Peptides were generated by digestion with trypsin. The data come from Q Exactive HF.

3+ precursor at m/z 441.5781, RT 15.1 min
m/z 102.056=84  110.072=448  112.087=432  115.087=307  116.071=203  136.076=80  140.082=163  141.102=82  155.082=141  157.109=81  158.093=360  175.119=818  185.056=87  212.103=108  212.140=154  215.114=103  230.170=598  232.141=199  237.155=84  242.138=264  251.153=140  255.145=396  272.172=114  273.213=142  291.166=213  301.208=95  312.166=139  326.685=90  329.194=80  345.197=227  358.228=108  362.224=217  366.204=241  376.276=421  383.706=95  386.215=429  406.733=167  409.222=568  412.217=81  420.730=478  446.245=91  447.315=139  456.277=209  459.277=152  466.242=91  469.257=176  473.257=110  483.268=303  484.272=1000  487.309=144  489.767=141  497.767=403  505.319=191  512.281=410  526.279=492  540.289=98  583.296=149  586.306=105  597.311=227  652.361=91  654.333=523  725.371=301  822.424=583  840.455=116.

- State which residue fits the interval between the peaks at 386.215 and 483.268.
  The spacing comes out at 97.053. That corresponds to proline (P), residue mass 97.053.

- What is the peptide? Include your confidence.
  [TMT6plex]-DRPAGGGPGGPR [confident, 99%]

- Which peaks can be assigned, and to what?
  175.119 (y1) | 272.172 (y2) | 329.194 (y3) | 386.215 (y4) | 483.268 (y5) | 242.138 (y5^2+) | 540.289 (y6) | 597.311 (y7) | 654.333 (y8) | 725.371 (y9) | 822.424 (y10) | 489.767 (y11^2+) | 345.197 (b1) | 251.153 (b2^2+) | 840.455 (b7) | 420.730 (b7^2+) | 469.257 (b8^2+) | 497.767 (b9^2+) | 526.279 (b10^2+) | 157.109 (y1-H2O) | 158.093 (y1-NH3) | 255.145 (y2-NH3) | 312.166 (y3-NH3) | 466.242 (y5-NH3) | 484.272 (b2-NH3) | 291.166 (b3-NH3^2+) | 652.361 (b4-NH3) | 326.685 (b4-NH3^2+) | 383.706 (b6-NH3^2+) | 412.217 (b7-NH3^2+) | 155.082 (internal GP) | 212.103 (internal GGP) | 112.087 (R-NH3 immonium) | 230.170 (cleaved tag)

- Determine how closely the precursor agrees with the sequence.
  By calculation the m/z is 441.5757, which means an error of +5.3 ppm.

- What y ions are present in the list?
  y1, y2, y3, y4, y5, y6, y7, y8, y9, y10 and y11.

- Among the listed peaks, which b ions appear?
  b1, b2, b7, b8, b9 and b10.

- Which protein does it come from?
  E3 ubiquitin-protein ligase ZNRF2 (Znrf2, Q71FD5), residues 125 to 136.